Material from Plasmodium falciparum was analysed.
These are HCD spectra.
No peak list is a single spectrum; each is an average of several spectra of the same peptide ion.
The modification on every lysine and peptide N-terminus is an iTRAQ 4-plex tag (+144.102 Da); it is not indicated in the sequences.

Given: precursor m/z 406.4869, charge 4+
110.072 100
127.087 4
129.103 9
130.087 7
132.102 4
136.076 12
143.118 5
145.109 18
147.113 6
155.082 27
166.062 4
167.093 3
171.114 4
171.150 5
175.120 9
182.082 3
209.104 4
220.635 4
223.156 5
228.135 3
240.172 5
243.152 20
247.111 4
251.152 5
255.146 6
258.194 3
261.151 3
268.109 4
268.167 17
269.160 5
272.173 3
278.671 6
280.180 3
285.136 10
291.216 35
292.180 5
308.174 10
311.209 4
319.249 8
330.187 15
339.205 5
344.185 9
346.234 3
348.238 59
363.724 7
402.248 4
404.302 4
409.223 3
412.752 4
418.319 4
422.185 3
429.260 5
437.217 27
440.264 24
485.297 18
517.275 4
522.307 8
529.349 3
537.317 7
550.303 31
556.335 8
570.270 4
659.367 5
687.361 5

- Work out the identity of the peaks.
  291.216	y1 +K
348.238	y2 +G
485.297	y3 +H
243.152	y3^2+
556.335	y4 +A
278.671	y4^2+
363.724	y6^2+ +GL
537.317	y9^2+ +HLP
269.160	y9^4+
308.174	b1 +Y
437.217	b2 +E
550.303	b3 +L
687.361	b4 +H
344.185	b4^2+
280.180	a1
409.223	a2
522.307	a3
659.367	a4
127.087	internal PG-CO
143.118	internal GL-CO
155.082	internal PG
171.114	internal GL
209.104	internal AH
223.156	internal LH-CO
251.152	internal LH
268.167	internal LPG
339.205	internal PGLA
110.072	immonium H
136.076	immonium Y
145.109	cleaved tag

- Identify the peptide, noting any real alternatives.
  {"YELHLPGLAHGK": "99%"}